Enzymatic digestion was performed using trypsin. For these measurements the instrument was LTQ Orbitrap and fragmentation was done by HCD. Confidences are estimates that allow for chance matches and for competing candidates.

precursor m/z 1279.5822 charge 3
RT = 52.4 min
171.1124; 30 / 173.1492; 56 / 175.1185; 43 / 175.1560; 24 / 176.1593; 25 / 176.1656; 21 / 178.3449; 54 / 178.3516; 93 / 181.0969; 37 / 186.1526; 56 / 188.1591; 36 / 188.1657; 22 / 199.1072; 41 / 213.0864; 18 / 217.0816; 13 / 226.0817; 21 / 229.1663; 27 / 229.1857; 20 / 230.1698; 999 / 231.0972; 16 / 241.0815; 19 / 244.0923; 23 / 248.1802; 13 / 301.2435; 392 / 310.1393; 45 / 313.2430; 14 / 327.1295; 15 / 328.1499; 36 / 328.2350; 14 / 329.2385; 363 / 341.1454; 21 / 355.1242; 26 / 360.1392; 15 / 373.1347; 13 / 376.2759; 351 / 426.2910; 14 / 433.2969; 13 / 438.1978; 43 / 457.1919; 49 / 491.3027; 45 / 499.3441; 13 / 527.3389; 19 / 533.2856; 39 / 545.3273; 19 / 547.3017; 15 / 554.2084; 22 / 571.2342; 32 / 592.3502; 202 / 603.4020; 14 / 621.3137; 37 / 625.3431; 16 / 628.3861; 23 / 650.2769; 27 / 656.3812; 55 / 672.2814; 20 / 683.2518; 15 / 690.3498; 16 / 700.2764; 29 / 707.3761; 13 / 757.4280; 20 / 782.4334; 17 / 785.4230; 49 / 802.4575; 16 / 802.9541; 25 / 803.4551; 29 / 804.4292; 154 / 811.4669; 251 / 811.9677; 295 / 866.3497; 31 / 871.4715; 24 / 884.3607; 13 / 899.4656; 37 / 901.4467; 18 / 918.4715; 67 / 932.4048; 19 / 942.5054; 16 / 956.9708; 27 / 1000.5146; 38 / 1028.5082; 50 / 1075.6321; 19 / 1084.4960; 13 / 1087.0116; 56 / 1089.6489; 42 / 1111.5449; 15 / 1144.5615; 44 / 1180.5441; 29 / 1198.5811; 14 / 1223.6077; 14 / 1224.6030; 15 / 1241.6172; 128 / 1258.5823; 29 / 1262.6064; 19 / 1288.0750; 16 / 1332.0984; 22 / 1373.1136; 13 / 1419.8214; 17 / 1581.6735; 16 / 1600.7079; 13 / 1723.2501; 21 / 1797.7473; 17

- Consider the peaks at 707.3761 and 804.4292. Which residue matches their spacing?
  The observed gap, 97.0531, agrees with the residue mass of proline (P), 97.0528.

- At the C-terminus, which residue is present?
  K (lysine).

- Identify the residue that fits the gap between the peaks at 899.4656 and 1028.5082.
  Peak-to-peak difference 129.0426; matches glutamate (E), residue mass 129.0426.

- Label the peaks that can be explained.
  - intact tag, 230.1698
- a1, 301.2435
- internal PTE-18, 310.1393
- internal NPD, 327.1295
- internal PTE, 328.1499
- b1, 329.2385
- internal PEN, 341.1454
- internal EEN-18, 355.1242
- internal TEE, 360.1392
- internal EEN, 373.1347
- y1, 376.2759
- b2, 426.2910
- internal PPEN, 438.1978
- internal PTEE, 457.1919
- y2, 491.3027
- a3, 499.3441
- b3, 527.3389
- internal PTEEN, 571.2342
- y3, 592.3502
- y9^2, 621.3137
- a4, 628.3861
- internal PPENPD, 650.2769
- b4, 656.3812
- y4-17, 690.3498
- internal PTEENE, 700.2764
- y4, 707.3761
- a5, 757.4280
- b5, 785.4230
- y5, 804.4292
- a6, 871.4715
- b6, 899.4656
- y6-17, 901.4467
- y6, 918.4715
- y14^2, 956.9708
- a7, 1000.5146
- b7, 1028.5082
- y16^2, 1087.0116
- b8-64, 1111.5449
- y8, 1144.5615
- b9-64, 1198.5811
- y9-18, 1223.6077
- y9-17, 1224.6030
- y9, 1241.6172
- y20^2, 1288.0750
- b13-64, 1600.7079

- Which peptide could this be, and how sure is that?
  (+229.16)-VPTEENEM(+15.99)SSEADMEC(+57.02)LNQRPPENPDTDK(+229.16)
Confidence in the match: almost certain, 98%
Could also be: nothing close

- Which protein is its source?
  Heat shock protein 105 kDa (HSPH1, Q92598, Homo sapiens), residues 501 to 529.

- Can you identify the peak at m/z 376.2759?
  The ion y1 gives the peak at m/z 376.2759; it corresponds to the last residue (K), charge 1+.